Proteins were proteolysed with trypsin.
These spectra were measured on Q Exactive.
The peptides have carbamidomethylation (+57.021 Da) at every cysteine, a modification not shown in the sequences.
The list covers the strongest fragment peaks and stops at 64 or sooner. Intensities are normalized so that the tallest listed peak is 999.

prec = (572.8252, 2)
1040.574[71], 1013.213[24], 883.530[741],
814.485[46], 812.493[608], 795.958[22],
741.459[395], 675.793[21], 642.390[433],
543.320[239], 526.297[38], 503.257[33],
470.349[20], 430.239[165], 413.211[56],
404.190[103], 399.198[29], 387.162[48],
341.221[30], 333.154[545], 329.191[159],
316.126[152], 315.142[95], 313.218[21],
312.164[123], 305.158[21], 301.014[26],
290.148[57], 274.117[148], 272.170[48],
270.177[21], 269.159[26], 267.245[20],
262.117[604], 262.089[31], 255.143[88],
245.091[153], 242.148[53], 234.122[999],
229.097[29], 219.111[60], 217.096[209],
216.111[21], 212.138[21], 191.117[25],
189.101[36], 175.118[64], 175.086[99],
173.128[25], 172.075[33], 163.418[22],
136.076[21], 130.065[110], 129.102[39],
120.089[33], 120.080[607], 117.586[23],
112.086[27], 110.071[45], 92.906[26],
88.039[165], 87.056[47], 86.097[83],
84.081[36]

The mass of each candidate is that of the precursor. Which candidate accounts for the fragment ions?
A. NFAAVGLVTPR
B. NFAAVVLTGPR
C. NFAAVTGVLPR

B
The b and y ion matches total 10 for A, 13 for B and 10 for C.

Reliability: confident, 99%
Labelled peaks: a2 (234.122); y9 (883.530); y8 (812.493); Imm-F (120.080); b2 (262.117); b3 (333.154); y6 (642.390); y7 (741.459); y5 (543.320); y4 (430.239); y3 (329.191); b2-NH3 (245.091); b3-NH3 (316.126); y3-NH3 (312.164); b4 (404.190); b3-H2O (315.142); y2-NH3 (255.143); Imm-L/I (86.097); y1 (175.118); internal-FA (219.111); internal-FAA (290.148); y4-NH3 (413.211); internal-AAV (242.148); b4-NH3 (387.162); y2 (272.170); a1 (87.056); y5-NH3 (526.297); b5 (503.257); Imm-R-NH3 (112.086); internal-FA-CO (191.117); internal-AVV (270.177); a3 (305.158)